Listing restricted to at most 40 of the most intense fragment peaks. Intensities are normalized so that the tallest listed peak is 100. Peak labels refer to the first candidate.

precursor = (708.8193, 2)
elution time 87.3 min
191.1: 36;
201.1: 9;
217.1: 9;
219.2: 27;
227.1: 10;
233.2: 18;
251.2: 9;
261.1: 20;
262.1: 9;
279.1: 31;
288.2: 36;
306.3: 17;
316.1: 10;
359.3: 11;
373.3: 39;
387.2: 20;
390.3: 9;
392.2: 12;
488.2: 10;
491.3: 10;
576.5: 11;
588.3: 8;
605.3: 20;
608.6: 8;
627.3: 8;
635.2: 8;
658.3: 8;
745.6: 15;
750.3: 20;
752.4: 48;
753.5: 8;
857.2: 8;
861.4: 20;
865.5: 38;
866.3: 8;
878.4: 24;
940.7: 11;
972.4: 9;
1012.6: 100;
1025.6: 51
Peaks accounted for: 373.3 -> y3; 488.2 -> y4; 635.2 -> y5; 750.3 -> y6; 878.4 -> y7; 1025.6 -> y8; 627.3 -> y10^2+; 279.1 -> b2; 392.2 -> b3; 861.4 -> y7-17; 261.1 -> b2-18; 251.2 -> a2
What it could be:
1) YDIFQDFDPEK [confident, 99%]
Mods: none
Elemental formula: C66H89N13O22
Error: -0.3 ppm
Bonds covered: 8 of 10
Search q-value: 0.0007
Species: Mus musculus
Neutral mass: 1415.624 Da

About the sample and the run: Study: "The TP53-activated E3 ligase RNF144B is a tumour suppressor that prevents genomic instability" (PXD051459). The material is from Mus musculus. Recorded for this sample: material: oncogene-expressing (E1A, HRas G12V) mouse embryonic fibroblasts; genotype: Rnf144b knockdown (shRNA); medium: DMEM with 10% FBS. Proteins were cut into peptides with trypsin. Data were collected with HCD fragmentation on Orbitrap Eclipse. The fragment scans are low resolution (about ±0.5 m/z).